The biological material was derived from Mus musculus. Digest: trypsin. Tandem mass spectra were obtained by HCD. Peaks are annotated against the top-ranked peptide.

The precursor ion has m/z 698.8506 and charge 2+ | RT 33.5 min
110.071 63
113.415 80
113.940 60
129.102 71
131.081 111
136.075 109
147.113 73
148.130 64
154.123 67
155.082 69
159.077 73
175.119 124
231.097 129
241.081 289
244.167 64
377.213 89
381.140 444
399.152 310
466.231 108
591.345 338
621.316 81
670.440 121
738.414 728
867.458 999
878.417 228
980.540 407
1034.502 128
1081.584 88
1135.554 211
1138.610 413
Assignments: 175.119 -> y1 +R; 377.213 -> y3 +TT; 591.345 -> y5 +TL; 738.414 -> y6 +F; 867.458 -> y7 +E; 980.540 -> y8 +L; 1081.584 -> y9 +T; 1138.610 -> y10 +G; 241.081 -> b2-H2O; 399.152 -> b4-H2O; 231.097 -> a2; 131.081 -> int GT-CO; 159.077 -> int GT
Best hit: EEGTLEFTLTTR, probability 0.99
Modifications: none; Calculated monoisotopic mass: 1395.6882 Da; Mass error: -1.1 ppm; Explained intensity: 67%; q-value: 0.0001; Source protein: Chondroitin sulfate proteoglycan 4 (Cspg4, Q8VHY0); Species: Mus musculus